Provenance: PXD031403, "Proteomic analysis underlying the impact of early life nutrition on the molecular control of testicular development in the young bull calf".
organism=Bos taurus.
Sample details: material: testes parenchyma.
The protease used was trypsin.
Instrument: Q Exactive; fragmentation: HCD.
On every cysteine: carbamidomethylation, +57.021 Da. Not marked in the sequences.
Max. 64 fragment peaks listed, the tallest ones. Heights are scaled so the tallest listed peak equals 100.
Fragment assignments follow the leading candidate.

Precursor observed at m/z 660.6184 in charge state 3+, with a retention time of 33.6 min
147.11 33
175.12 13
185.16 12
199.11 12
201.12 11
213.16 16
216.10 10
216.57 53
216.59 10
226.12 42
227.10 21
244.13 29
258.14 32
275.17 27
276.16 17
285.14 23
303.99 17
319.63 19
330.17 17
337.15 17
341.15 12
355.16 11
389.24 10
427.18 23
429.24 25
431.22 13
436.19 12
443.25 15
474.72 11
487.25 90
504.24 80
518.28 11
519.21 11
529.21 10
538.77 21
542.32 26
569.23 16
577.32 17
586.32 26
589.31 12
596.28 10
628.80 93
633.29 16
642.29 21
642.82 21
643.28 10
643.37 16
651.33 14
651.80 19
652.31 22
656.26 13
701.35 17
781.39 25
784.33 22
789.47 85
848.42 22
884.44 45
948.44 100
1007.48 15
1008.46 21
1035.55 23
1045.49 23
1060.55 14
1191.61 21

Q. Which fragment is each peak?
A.
147.11,y1 +K
275.17,y2 +Q
487.25,y4 +PD
244.13,y4²⁺
586.32,y5 +V
701.35,y6 +D
848.42,y7 +F
1008.46,y8 +C
569.23,b5
656.26,b6 +S
784.33,b7 +Q
436.19,b8²⁺ +S
258.14,y2-NH3
319.63,b6-H2O²⁺
427.18,b8-H2O²⁺
341.15,int. PDQ

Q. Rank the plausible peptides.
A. HTDTNSQSTCFDVPDQK
How sure: near certain

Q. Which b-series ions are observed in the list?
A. b5, b6, b7 and b8.

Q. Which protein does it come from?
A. Proline rich coiled-coil 2C (PRRC2C, G3X6B2), residues 892 to 908.

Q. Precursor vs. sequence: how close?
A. Compared with the calculated m/z (660.6182), the error amounts to +0.3 ppm.